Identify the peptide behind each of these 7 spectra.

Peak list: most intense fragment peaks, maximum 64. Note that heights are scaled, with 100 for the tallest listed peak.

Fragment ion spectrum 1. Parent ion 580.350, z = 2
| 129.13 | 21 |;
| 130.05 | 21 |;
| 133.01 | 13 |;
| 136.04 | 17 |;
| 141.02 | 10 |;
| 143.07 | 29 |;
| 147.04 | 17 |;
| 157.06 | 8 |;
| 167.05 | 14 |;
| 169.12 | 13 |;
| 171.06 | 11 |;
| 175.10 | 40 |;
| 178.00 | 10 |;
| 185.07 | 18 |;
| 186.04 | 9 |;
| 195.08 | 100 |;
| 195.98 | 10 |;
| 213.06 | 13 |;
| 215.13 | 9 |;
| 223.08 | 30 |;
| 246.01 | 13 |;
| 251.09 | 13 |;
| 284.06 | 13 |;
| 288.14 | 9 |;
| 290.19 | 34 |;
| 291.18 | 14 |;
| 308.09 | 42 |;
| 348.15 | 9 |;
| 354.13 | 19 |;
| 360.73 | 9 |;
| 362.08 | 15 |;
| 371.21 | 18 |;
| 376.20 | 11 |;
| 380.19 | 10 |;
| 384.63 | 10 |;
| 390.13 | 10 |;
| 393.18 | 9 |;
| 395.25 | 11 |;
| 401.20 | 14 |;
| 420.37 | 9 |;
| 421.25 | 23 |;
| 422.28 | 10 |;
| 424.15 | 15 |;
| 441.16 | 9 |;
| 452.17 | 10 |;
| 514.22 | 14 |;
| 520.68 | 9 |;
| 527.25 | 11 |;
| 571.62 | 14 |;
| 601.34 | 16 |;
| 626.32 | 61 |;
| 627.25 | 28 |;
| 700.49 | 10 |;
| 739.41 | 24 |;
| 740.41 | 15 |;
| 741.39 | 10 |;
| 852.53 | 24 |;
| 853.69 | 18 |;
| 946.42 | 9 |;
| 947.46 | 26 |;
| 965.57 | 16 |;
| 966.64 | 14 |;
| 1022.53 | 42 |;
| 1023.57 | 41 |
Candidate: HGLLLPASPVR [0.99]
Bonds covered: 7 of 10 | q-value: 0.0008
What each peak is:
| 129.13 | 21 | (?);
| 130.05 | 21 | (?);
| 133.01 | 13 | (?);
| 136.04 | 17 | (?);
| 141.02 | 10 | (?);
| 143.07 | 29 | (?);
| 147.04 | 17 | (?);
| 157.06 | 8 | (y1-H2O);
| 167.05 | 14 | (a2);
| 169.12 | 13 | (?);
| 171.06 | 11 | (?);
| 175.10 | 40 | (y1);
| 178.00 | 10 | (?);
| 185.07 | 18 | (?);
| 186.04 | 9 | (?);
| 195.08 | 100 | (b2);
| 195.98 | 10 | (?);
| 213.06 | 13 | (?);
| 215.13 | 9 | (?);
| 223.08 | 30 | (?);
| 246.01 | 13 | (?);
| 251.09 | 13 | (?);
| 284.06 | 13 | (?);
| 288.14 | 9 | (?);
| 290.19 | 34 | (b3-H2O);
| 291.18 | 14 | (?);
| 308.09 | 42 | (b3);
| 348.15 | 9 | (?);
| 354.13 | 19 | (?);
| 360.73 | 9 | (?);
| 362.08 | 15 | (?);
| 371.21 | 18 | (y3);
| 376.20 | 11 | (?);
| 380.19 | 10 | (?);
| 384.63 | 10 | (?);
| 390.13 | 10 | (?);
| 393.18 | 9 | (a4);
| 395.25 | 11 | (?);
| 401.20 | 14 | (?);
| 420.37 | 9 | (?);
| 421.25 | 23 | (b4);
| 422.28 | 10 | (?);
| 424.15 | 15 | (?);
| 441.16 | 9 | (?);
| 452.17 | 10 | (?);
| 514.22 | 14 | (?);
| 520.68 | 9 | (?);
| 527.25 | 11 | (?);
| 571.62 | 14 | (?);
| 601.34 | 16 | (?);
| 626.32 | 61 | (y6);
| 627.25 | 28 | (y6 iso1);
| 700.49 | 10 | (?);
| 739.41 | 24 | (y7);
| 740.41 | 15 | (?);
| 741.39 | 10 | (?);
| 852.53 | 24 | (y8);
| 853.69 | 18 | (?);
| 946.42 | 9 | (?);
| 947.46 | 26 | (?);
| 965.57 | 16 | (y9);
| 966.64 | 14 | (?);
| 1022.53 | 42 | (y10);
| 1023.57 | 41 | (?)

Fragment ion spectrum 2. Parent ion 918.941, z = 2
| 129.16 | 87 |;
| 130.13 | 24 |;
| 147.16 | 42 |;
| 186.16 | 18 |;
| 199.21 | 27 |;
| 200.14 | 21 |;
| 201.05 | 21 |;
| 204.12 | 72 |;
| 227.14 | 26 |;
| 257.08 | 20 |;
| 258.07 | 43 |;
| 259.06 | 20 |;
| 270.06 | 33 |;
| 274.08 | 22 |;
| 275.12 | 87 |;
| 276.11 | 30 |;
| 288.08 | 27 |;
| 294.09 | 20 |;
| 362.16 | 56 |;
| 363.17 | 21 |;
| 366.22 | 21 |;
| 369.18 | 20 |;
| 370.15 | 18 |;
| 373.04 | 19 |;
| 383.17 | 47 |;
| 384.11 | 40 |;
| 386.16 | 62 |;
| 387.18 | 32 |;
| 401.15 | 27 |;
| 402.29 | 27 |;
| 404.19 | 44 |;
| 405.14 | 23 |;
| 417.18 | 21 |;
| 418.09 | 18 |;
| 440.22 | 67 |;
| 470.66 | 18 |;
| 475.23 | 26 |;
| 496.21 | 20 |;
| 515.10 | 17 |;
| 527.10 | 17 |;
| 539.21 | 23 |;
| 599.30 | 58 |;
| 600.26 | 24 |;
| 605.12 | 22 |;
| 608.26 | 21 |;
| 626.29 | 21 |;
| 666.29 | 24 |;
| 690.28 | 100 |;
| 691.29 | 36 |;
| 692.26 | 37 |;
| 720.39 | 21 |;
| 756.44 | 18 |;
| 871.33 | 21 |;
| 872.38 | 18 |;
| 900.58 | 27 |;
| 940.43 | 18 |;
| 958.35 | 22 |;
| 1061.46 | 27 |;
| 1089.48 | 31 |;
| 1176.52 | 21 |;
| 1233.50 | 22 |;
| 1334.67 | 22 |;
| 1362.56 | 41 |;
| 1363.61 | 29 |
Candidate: RPADVSSASSMSGELSAGK [0.99]
Bonds covered: 13 of 18 | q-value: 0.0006
What each peak is:
| 129.16 | 87 | (a1 or y1-H2O);
| 130.13 | 24 | (?);
| 147.16 | 42 | (y1);
| 186.16 | 18 | (y2-H2O);
| 199.21 | 27 | (?);
| 200.14 | 21 | (?);
| 201.05 | 21 | (?);
| 204.12 | 72 | (y2);
| 227.14 | 26 | (?);
| 257.08 | 20 | (y3-H2O);
| 258.07 | 43 | (?);
| 259.06 | 20 | (?);
| 270.06 | 33 | (?);
| 274.08 | 22 | (?);
| 275.12 | 87 | (y3);
| 276.11 | 30 | (?);
| 288.08 | 27 | (?);
| 294.09 | 20 | (?);
| 362.16 | 56 | (y4);
| 363.17 | 21 | (?);
| 366.22 | 21 | (?);
| 369.18 | 20 | (?);
| 370.15 | 18 | (?);
| 373.04 | 19 | (?);
| 383.17 | 47 | (?);
| 384.11 | 40 | (?);
| 386.16 | 62 | (?);
| 387.18 | 32 | (?);
| 401.15 | 27 | (?);
| 402.29 | 27 | (?);
| 404.19 | 44 | (?);
| 405.14 | 23 | (?);
| 417.18 | 21 | (?);
| 418.09 | 18 | (?);
| 440.22 | 67 | (b4);
| 470.66 | 18 | (?);
| 475.23 | 26 | (y5);
| 496.21 | 20 | (?);
| 515.10 | 17 | (?);
| 527.10 | 17 | (?);
| 539.21 | 23 | (b5);
| 599.30 | 58 | (?);
| 600.26 | 24 | (?);
| 605.12 | 22 | (?);
| 608.26 | 21 | (b6-H2O);
| 626.29 | 21 | (b6);
| 666.29 | 24 | (?);
| 690.28 | 100 | (?);
| 691.29 | 36 | (?);
| 692.26 | 37 | (?);
| 720.39 | 21 | (?);
| 756.44 | 18 | (a8);
| 871.33 | 21 | (b9);
| 872.38 | 18 | (?);
| 900.58 | 27 | (?);
| 940.43 | 18 | (b10-H2O);
| 958.35 | 22 | (b10);
| 1061.46 | 27 | (a11);
| 1089.48 | 31 | (b11);
| 1176.52 | 21 | (b12);
| 1233.50 | 22 | (b13);
| 1334.67 | 22 | (?);
| 1362.56 | 41 | (b14);
| 1363.61 | 29 | (b14 iso1)

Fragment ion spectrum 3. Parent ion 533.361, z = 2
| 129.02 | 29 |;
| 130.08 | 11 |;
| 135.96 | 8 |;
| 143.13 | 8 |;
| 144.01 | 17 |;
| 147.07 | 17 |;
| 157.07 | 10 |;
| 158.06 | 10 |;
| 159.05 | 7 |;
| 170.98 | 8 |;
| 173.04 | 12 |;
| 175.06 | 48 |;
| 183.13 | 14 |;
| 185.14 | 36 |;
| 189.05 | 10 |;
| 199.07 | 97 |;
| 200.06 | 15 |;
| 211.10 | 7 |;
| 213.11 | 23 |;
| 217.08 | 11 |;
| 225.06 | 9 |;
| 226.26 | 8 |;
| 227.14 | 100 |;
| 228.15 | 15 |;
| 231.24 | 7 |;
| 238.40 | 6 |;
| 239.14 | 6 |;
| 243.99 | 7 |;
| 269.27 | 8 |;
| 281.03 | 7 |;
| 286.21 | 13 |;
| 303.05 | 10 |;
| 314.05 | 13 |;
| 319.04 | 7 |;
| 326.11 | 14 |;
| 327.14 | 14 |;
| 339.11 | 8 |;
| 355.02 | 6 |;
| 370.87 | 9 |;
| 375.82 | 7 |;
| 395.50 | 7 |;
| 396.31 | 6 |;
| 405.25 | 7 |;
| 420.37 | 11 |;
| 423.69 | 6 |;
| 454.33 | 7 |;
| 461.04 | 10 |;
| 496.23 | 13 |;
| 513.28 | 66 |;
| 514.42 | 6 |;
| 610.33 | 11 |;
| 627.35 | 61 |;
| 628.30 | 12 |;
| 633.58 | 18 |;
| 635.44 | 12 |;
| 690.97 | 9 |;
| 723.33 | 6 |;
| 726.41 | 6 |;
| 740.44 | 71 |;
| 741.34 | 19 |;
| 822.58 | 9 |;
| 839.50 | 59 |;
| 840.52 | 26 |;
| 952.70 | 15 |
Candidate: LLVLNPIKR [0.99]
Bonds covered: 7 of 8 | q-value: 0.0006
What each peak is:
| 129.02 | 29 | (?);
| 130.08 | 11 | (?);
| 135.96 | 8 | (?);
| 143.13 | 8 | (?);
| 144.01 | 17 | (?);
| 147.07 | 17 | (?);
| 157.07 | 10 | (y1-H2O);
| 158.06 | 10 | (y1-NH3);
| 159.05 | 7 | (?);
| 170.98 | 8 | (?);
| 173.04 | 12 | (?);
| 175.06 | 48 | (y1);
| 183.13 | 14 | (?);
| 185.14 | 36 | (?);
| 189.05 | 10 | (?);
| 199.07 | 97 | (a2);
| 200.06 | 15 | (?);
| 211.10 | 7 | (?);
| 213.11 | 23 | (?);
| 217.08 | 11 | (?);
| 225.06 | 9 | (?);
| 226.26 | 8 | (?);
| 227.14 | 100 | (b2);
| 228.15 | 15 | (?);
| 231.24 | 7 | (?);
| 238.40 | 6 | (?);
| 239.14 | 6 | (?);
| 243.99 | 7 | (?);
| 269.27 | 8 | (?);
| 281.03 | 7 | (?);
| 286.21 | 13 | (y2-NH3);
| 303.05 | 10 | (y2);
| 314.05 | 13 | (?);
| 319.04 | 7 | (?);
| 326.11 | 14 | (b3);
| 327.14 | 14 | (?);
| 339.11 | 8 | (?);
| 355.02 | 6 | (?);
| 370.87 | 9 | (y6++);
| 375.82 | 7 | (?);
| 395.50 | 7 | (?);
| 396.31 | 6 | (?);
| 405.25 | 7 | (?);
| 420.37 | 11 | (y7++);
| 423.69 | 6 | (?);
| 454.33 | 7 | (?);
| 461.04 | 10 | (?);
| 496.23 | 13 | (?);
| 513.28 | 66 | (y4);
| 514.42 | 6 | (y4 iso1);
| 610.33 | 11 | (y5-NH3);
| 627.35 | 61 | (y5);
| 628.30 | 12 | (y5 iso1);
| 633.58 | 18 | (?);
| 635.44 | 12 | (?);
| 690.97 | 9 | (?);
| 723.33 | 6 | (y6-NH3);
| 726.41 | 6 | (?);
| 740.44 | 71 | (y6);
| 741.34 | 19 | (y6 iso1);
| 822.58 | 9 | (?);
| 839.50 | 59 | (y7);
| 840.52 | 26 | (y7 iso1);
| 952.70 | 15 | (y8)

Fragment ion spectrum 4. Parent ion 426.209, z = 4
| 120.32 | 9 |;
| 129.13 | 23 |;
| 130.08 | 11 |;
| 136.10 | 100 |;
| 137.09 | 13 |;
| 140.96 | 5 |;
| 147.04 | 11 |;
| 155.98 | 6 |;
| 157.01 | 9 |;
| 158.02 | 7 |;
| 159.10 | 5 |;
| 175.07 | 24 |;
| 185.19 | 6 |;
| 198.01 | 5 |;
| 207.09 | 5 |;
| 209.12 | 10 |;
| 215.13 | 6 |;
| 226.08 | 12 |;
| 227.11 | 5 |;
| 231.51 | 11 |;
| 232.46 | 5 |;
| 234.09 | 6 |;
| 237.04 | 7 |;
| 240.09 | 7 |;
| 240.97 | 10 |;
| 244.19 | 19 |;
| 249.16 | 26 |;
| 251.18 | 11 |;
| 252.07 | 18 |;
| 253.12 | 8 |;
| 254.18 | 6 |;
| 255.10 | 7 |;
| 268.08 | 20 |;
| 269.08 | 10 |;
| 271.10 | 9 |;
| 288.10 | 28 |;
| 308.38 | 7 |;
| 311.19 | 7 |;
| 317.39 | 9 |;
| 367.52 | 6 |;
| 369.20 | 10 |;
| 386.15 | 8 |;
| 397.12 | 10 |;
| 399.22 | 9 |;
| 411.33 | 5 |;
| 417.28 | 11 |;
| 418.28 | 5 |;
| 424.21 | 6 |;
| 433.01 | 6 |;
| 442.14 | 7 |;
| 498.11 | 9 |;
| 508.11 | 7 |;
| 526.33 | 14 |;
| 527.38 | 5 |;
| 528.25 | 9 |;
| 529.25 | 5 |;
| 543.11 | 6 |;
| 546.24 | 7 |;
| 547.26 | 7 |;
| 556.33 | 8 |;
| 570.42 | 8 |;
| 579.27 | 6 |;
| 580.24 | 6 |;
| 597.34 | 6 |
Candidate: QREEAERQEEELR [0.90]
Bonds covered: 5 of 12 | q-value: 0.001
What each peak is:
| 120.32 | 9 | (?);
| 129.13 | 23 | (?);
| 130.08 | 11 | (?);
| 136.10 | 100 | (?);
| 137.09 | 13 | (?);
| 140.96 | 5 | (?);
| 147.04 | 11 | (?);
| 155.98 | 6 | (?);
| 157.01 | 9 | (y1-H2O);
| 158.02 | 7 | (?);
| 159.10 | 5 | (?);
| 175.07 | 24 | (y1);
| 185.19 | 6 | (?);
| 198.01 | 5 | (?);
| 207.09 | 5 | (?);
| 209.12 | 10 | (y3++);
| 215.13 | 6 | (?);
| 226.08 | 12 | (?);
| 227.11 | 5 | (?);
| 231.51 | 11 | (?);
| 232.46 | 5 | (?);
| 234.09 | 6 | (?);
| 237.04 | 7 | (?);
| 240.09 | 7 | (?);
| 240.97 | 10 | (?);
| 244.19 | 19 | (?);
| 249.16 | 26 | (?);
| 251.18 | 11 | (?);
| 252.07 | 18 | (?);
| 253.12 | 8 | (?);
| 254.18 | 6 | (?);
| 255.10 | 7 | (?);
| 268.08 | 20 | (b2-NH3);
| 269.08 | 10 | (?);
| 271.10 | 9 | (y2-NH3);
| 288.10 | 28 | (y2);
| 308.38 | 7 | (?);
| 311.19 | 7 | (?);
| 317.39 | 9 | (?);
| 367.52 | 6 | (?);
| 369.20 | 10 | (?);
| 386.15 | 8 | (a3 or b9+++);
| 397.12 | 10 | (b3-NH3);
| 399.22 | 9 | (y3-H2O);
| 411.33 | 5 | (?);
| 417.28 | 11 | (y3);
| 418.28 | 5 | (?);
| 424.21 | 6 | (?);
| 433.01 | 6 | (?);
| 442.14 | 7 | (?);
| 498.11 | 9 | (?);
| 508.11 | 7 | (?);
| 526.33 | 14 | (?);
| 527.38 | 5 | (?);
| 528.25 | 9 | (y4-H2O);
| 529.25 | 5 | (?);
| 543.11 | 6 | (b4);
| 546.24 | 7 | (y4);
| 547.26 | 7 | (?);
| 556.33 | 8 | (?);
| 570.42 | 8 | (?);
| 579.27 | 6 | (?);
| 580.24 | 6 | (?);
| 597.34 | 6 | (?)

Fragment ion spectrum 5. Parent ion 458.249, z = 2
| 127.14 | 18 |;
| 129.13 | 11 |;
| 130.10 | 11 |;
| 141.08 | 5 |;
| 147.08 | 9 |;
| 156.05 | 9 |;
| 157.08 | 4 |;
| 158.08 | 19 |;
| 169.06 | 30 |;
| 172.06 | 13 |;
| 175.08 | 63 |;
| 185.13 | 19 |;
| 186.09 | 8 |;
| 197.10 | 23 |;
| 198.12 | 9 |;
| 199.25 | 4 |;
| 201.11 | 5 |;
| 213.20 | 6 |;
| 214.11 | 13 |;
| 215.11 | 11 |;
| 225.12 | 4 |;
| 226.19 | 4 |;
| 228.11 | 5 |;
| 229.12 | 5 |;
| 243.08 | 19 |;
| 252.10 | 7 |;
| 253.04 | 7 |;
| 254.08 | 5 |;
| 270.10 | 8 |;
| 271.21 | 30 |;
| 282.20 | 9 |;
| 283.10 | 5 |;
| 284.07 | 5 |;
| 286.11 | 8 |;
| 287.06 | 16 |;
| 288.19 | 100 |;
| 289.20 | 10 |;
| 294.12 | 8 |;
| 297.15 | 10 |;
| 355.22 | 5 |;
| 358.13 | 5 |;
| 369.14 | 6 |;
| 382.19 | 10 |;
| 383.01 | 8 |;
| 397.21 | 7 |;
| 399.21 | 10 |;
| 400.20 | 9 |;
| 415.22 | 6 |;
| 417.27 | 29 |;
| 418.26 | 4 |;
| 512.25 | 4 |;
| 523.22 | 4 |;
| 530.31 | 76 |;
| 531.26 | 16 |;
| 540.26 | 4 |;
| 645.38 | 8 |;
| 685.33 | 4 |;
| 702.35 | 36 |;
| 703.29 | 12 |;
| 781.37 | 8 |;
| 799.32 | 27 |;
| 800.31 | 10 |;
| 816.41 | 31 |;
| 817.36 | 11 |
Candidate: VNGDIEIR [0.99]
Bonds covered: 7 of 7 | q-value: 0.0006
What each peak is:
| 127.14 | 18 | (?);
| 129.13 | 11 | (?);
| 130.10 | 11 | (?);
| 141.08 | 5 | (?);
| 147.08 | 9 | (?);
| 156.05 | 9 | (?);
| 157.08 | 4 | (?);
| 158.08 | 19 | (y1-NH3);
| 169.06 | 30 | (?);
| 172.06 | 13 | (?);
| 175.08 | 63 | (y1);
| 185.13 | 19 | (?);
| 186.09 | 8 | (?);
| 197.10 | 23 | (b2-NH3);
| 198.12 | 9 | (?);
| 199.25 | 4 | (?);
| 201.11 | 5 | (?);
| 213.20 | 6 | (?);
| 214.11 | 13 | (b2);
| 215.11 | 11 | (?);
| 225.12 | 4 | (?);
| 226.19 | 4 | (?);
| 228.11 | 5 | (?);
| 229.12 | 5 | (?);
| 243.08 | 19 | (a3);
| 252.10 | 7 | (?);
| 253.04 | 7 | (b3-H2O);
| 254.08 | 5 | (?);
| 270.10 | 8 | (y2-H2O);
| 271.21 | 30 | (b3);
| 282.20 | 9 | (?);
| 283.10 | 5 | (?);
| 284.07 | 5 | (?);
| 286.11 | 8 | (?);
| 287.06 | 16 | (?);
| 288.19 | 100 | (y2);
| 289.20 | 10 | (?);
| 294.12 | 8 | (?);
| 297.15 | 10 | (?);
| 355.22 | 5 | (?);
| 358.13 | 5 | (a4);
| 369.14 | 6 | (b4-NH3);
| 382.19 | 10 | (?);
| 383.01 | 8 | (?);
| 397.21 | 7 | (?);
| 399.21 | 10 | (y3-H2O);
| 400.20 | 9 | (?);
| 415.22 | 6 | (?);
| 417.27 | 29 | (y3);
| 418.26 | 4 | (y3 iso1);
| 512.25 | 4 | (y4-H2O);
| 523.22 | 4 | (?);
| 530.31 | 76 | (y4);
| 531.26 | 16 | (y4 iso1);
| 540.26 | 4 | (?);
| 645.38 | 8 | (y5);
| 685.33 | 4 | (y6-NH3);
| 702.35 | 36 | (y6);
| 703.29 | 12 | (y6 iso1);
| 781.37 | 8 | (?);
| 799.32 | 27 | (?);
| 800.31 | 10 | (?);
| 816.41 | 31 | (y7);
| 817.36 | 11 | (y7 iso1)

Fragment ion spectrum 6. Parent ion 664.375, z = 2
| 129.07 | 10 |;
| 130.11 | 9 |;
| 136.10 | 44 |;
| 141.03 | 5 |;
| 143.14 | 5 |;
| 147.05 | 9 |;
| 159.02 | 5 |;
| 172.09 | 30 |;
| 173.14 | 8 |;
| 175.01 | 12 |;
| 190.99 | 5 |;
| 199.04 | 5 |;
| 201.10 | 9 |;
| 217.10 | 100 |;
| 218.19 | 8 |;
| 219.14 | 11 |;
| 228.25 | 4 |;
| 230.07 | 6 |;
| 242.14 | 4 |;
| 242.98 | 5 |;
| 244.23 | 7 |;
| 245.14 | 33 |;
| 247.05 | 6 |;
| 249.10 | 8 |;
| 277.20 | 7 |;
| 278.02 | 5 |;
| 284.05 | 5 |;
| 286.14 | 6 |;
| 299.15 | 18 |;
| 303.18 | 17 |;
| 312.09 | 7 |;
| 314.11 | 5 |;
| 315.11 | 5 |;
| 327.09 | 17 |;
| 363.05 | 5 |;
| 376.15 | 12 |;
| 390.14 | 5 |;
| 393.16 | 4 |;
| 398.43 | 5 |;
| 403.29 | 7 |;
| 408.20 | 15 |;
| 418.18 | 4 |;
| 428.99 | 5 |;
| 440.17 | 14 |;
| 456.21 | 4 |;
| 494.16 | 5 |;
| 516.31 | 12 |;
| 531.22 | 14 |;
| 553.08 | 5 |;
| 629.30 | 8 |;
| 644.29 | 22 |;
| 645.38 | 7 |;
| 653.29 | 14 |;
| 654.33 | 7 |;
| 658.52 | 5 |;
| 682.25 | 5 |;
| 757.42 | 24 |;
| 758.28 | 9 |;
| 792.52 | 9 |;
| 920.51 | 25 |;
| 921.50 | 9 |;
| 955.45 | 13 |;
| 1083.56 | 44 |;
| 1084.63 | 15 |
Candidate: MIYYLLLDRK [0.99]
Bonds covered: 8 of 9 | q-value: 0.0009
What each peak is:
| 129.07 | 10 | (y1-H2O);
| 130.11 | 9 | (?);
| 136.10 | 44 | (immonium Y);
| 141.03 | 5 | (?);
| 143.14 | 5 | (?);
| 147.05 | 9 | (y1);
| 159.02 | 5 | (?);
| 172.09 | 30 | (?);
| 173.14 | 8 | (?);
| 175.01 | 12 | (?);
| 190.99 | 5 | (?);
| 199.04 | 5 | (?);
| 201.10 | 9 | (?);
| 217.10 | 100 | (a2);
| 218.19 | 8 | (?);
| 219.14 | 11 | (?);
| 228.25 | 4 | (?);
| 230.07 | 6 | (?);
| 242.14 | 4 | (?);
| 242.98 | 5 | (?);
| 244.23 | 7 | (?);
| 245.14 | 33 | (b2);
| 247.05 | 6 | (?);
| 249.10 | 8 | (?);
| 277.20 | 7 | (?);
| 278.02 | 5 | (?);
| 284.05 | 5 | (?);
| 286.14 | 6 | (y2-NH3);
| 299.15 | 18 | (?);
| 303.18 | 17 | (y2);
| 312.09 | 7 | (?);
| 314.11 | 5 | (?);
| 315.11 | 5 | (?);
| 327.09 | 17 | (?);
| 363.05 | 5 | (?);
| 376.15 | 12 | (?);
| 390.14 | 5 | (b3-H2O);
| 393.16 | 4 | (?);
| 398.43 | 5 | (?);
| 403.29 | 7 | (?);
| 408.20 | 15 | (b3);
| 418.18 | 4 | (y3);
| 428.99 | 5 | (?);
| 440.17 | 14 | (?);
| 456.21 | 4 | (?);
| 494.16 | 5 | (?);
| 516.31 | 12 | (?);
| 531.22 | 14 | (y4);
| 553.08 | 5 | (?);
| 629.30 | 8 | (?);
| 644.29 | 22 | (y5);
| 645.38 | 7 | (y5 iso1);
| 653.29 | 14 | (?);
| 654.33 | 7 | (?);
| 658.52 | 5 | (?);
| 682.25 | 5 | (?);
| 757.42 | 24 | (y6);
| 758.28 | 9 | (y6 iso1);
| 792.52 | 9 | (?);
| 920.51 | 25 | (y7);
| 921.50 | 9 | (y7 iso1);
| 955.45 | 13 | (?);
| 1083.56 | 44 | (y8);
| 1084.63 | 15 | (y8 iso1)

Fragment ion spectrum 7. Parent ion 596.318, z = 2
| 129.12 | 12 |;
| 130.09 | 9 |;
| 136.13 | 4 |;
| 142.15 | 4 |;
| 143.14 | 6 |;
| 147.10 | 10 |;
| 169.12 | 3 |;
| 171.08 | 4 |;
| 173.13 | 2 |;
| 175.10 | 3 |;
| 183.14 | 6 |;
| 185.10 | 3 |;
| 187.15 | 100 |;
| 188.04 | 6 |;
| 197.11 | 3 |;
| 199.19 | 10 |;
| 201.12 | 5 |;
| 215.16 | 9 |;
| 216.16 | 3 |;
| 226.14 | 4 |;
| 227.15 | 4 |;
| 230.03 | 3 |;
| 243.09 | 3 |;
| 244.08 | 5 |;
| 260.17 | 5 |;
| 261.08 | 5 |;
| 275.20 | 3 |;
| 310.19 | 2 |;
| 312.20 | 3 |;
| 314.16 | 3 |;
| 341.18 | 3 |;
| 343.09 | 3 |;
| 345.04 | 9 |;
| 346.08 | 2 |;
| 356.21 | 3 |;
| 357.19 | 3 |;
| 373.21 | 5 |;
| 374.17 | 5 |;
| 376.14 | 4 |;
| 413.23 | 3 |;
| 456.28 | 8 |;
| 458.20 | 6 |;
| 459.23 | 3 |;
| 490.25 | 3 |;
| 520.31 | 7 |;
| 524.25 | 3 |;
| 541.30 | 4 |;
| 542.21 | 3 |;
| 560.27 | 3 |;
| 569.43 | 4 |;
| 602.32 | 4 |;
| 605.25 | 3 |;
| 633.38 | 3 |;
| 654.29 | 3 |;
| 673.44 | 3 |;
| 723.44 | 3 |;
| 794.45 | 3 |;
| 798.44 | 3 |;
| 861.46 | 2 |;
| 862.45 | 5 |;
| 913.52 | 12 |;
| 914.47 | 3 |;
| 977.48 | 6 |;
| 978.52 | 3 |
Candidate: EIIDMASTALK [0.90]
Bonds covered: 6 of 10 | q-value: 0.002
What each peak is:
| 129.12 | 12 | (y1-H2O);
| 130.09 | 9 | (?);
| 136.13 | 4 | (?);
| 142.15 | 4 | (?);
| 143.14 | 6 | (?);
| 147.10 | 10 | (y1);
| 169.12 | 3 | (?);
| 171.08 | 4 | (?);
| 173.13 | 2 | (?);
| 175.10 | 3 | (?);
| 183.14 | 6 | (?);
| 185.10 | 3 | (?);
| 187.15 | 100 | (?);
| 188.04 | 6 | (?);
| 197.11 | 3 | (?);
| 199.19 | 10 | (?);
| 201.12 | 5 | (?);
| 215.16 | 9 | (a2);
| 216.16 | 3 | (?);
| 226.14 | 4 | (?);
| 227.15 | 4 | (?);
| 230.03 | 3 | (?);
| 243.09 | 3 | (?);
| 244.08 | 5 | (?);
| 260.17 | 5 | (y2);
| 261.08 | 5 | (?);
| 275.20 | 3 | (?);
| 310.19 | 2 | (?);
| 312.20 | 3 | (?);
| 314.16 | 3 | (y3-NH3);
| 341.18 | 3 | (?);
| 343.09 | 3 | (?);
| 345.04 | 9 | (?);
| 346.08 | 2 | (?);
| 356.21 | 3 | (b3);
| 357.19 | 3 | (?);
| 373.21 | 5 | (?);
| 374.17 | 5 | (?);
| 376.14 | 4 | (?);
| 413.23 | 3 | (?);
| 456.28 | 8 | (?);
| 458.20 | 6 | (?);
| 459.23 | 3 | (?);
| 490.25 | 3 | (?);
| 520.31 | 7 | (?);
| 524.25 | 3 | (?);
| 541.30 | 4 | (?);
| 542.21 | 3 | (?);
| 560.27 | 3 | (?);
| 569.43 | 4 | (?);
| 602.32 | 4 | (b5);
| 605.25 | 3 | (?);
| 633.38 | 3 | (?);
| 654.29 | 3 | (?);
| 673.44 | 3 | (b6);
| 723.44 | 3 | (?);
| 794.45 | 3 | (?);
| 798.44 | 3 | (?);
| 861.46 | 2 | (b8);
| 862.45 | 5 | (?);
| 913.52 | 12 | (?);
| 914.47 | 3 | (?);
| 977.48 | 6 | (?);
| 978.52 | 3 | (?)

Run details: The sample was prepared from Rattus norvegicus. The peptides come from proteins digested with trypsin. For these measurements the instrument was Orbitrap Fusion. Fragment tolerance: 0.5 m/z.